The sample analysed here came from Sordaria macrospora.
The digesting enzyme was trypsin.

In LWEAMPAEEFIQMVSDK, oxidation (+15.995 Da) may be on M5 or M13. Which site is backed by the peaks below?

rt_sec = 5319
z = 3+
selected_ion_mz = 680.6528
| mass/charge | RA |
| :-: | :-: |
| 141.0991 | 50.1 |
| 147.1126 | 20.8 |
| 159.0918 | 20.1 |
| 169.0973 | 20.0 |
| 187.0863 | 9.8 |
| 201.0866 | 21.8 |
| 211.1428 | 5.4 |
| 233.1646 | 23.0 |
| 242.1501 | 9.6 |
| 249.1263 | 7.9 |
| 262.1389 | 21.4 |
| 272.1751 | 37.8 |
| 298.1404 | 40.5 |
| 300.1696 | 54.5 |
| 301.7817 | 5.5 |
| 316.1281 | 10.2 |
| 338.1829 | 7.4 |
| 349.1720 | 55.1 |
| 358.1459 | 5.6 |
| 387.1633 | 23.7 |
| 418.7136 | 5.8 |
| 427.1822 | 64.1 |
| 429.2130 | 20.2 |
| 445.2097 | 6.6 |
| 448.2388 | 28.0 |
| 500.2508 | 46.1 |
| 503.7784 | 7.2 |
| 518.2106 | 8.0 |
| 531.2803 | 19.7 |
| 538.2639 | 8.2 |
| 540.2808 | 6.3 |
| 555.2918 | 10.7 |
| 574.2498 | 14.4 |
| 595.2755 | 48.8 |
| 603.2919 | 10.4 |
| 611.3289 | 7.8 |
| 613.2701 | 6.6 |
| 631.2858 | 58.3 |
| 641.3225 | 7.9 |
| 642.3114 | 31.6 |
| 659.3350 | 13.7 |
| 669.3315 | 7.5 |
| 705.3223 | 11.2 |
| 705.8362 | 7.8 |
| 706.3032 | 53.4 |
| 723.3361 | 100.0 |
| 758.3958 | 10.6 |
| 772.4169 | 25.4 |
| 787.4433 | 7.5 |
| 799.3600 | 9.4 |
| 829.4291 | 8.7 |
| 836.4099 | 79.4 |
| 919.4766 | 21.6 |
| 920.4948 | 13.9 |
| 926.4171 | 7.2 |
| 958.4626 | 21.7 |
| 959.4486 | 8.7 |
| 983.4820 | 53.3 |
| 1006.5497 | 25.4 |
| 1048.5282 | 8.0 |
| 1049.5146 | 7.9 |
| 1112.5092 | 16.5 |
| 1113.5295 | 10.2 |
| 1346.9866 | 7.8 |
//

Position of the modification: M13. Written out: LWEAMPAEEFIQM(ox)VSDK. Checked against b5 at 631.2858, y6 at 723.3361 and y7 at 836.4099: M13 fits, no fit for M5.

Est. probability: 0.99
Fragment ions: 147.1126 y1; 262.1389 y2; 349.1720 y3; 448.2388 y4; 595.2755 y5; 298.1404 y5²⁺; 723.3361 y6; 836.4099 y7; 418.7136 y7²⁺; 983.4820 y8; 1112.5092 y9; 705.3223 y12²⁺; 300.1696 b2; 429.2130 b3; 500.2508 b4; 631.2858 b5; 659.3350 y6-CH4SO; 706.3032 y6-NH3; 772.4169 y7-CH4SO; 1048.5282 y9-CH4SO; 613.2701 b5-H2O; 272.1751 a2; 603.2919 a5; 169.0973 PA internal; 201.0866 EA internal; 242.1501 IQ internal; 316.1281 WE internal; 387.1633 WEA internal; 427.1822 PAEE internal; 574.2498 PAEEF internal; 159.0918 imm(W)